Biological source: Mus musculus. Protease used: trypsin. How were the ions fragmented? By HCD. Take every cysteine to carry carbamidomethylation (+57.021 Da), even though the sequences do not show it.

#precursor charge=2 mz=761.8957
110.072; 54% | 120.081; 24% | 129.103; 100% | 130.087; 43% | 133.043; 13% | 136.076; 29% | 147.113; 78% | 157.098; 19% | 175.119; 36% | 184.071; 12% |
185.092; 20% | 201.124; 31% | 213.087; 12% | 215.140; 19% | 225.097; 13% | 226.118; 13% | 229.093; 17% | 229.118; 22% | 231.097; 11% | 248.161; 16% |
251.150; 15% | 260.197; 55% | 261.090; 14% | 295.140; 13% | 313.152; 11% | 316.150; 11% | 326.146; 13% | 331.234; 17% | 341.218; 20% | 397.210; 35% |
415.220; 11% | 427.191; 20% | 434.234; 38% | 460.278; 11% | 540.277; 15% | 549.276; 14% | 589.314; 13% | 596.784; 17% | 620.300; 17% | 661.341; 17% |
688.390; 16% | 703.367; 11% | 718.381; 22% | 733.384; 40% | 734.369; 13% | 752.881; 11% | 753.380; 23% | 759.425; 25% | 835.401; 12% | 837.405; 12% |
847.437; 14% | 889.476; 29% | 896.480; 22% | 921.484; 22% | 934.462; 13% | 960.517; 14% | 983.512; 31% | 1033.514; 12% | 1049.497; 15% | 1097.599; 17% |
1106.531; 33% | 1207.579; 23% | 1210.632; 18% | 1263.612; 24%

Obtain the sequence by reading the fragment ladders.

The uncharged mass of the precursor at m/z 761.8957 (2+) is 1521.777 Da.

The y-ion series, read from the C-terminus, with a start of 19.018 (water plus a proton):
y1 147.113: +128.095 = K
y2 260.197: +113.084 = L/I
y3 331.234: +71.037 = A
y4 460.278: +129.044 = E
y5 589.314: +129.036 = E
y6 688.390: +99.076 = V
y7 759.425: +71.035 = A
y8 896.480: +137.055 = H
y9 983.512: +87.032 = S
y11 1210.632: +227.120 = possibly A + R, or L/I + N, or Q + V
Subtract the last y ion from the whole peptide (MH+): 312.15 = an unread stretch

b-ion series, N-terminus onward, starting at 1.007 (a proton):
b2 185.092: +184.085 = possibly P + S
b3 313.152: +128.060 = Q
b4 427.191: +114.039 = N
b5 540.277: +113.086 = L/I
b? 835.401: +295.124 = an unread stretch
b? 934.462: +99.061 = V

Partial sequence: <gap 184.085>QNLSHAVEEALK. Any L could be I.

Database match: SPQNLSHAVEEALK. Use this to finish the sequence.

The gap of 184.085 is SP, calculated 184.085.
Peptide mass: 1521.779 Da (calculated).

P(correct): 0.99
Fragment matches:
Imm-H	110.072
y1-H2O	129.103
y1-NH3	130.087
y1	147.113
a2	157.098
b2	185.092
internal LS	201.124
internal SH	225.097
internal PQ	226.118
internal VE	229.118
y2	260.197
b3-H2O	295.140
b3	313.152
y3	331.234
b4	427.191
y4	460.278
b5	540.277
y5	589.314
b11²⁺	596.784
y12-NH3²⁺	661.341
y6	688.390
y13²⁺	718.381
p-H2O²⁺	752.881
p-NH3²⁺	753.380
y7	759.425
b8	835.401
y8	896.480
b9	934.462
y9	983.512
y11	1210.632
b12	1263.612
Likely co-fragmented peptide: SDLTGCGVLADGTTR (2+), giving y1 175.119, b3 316.150, y4 434.234, y6 620.300, y7 733.384, y9 889.476, y11 1106.531, y12 1207.579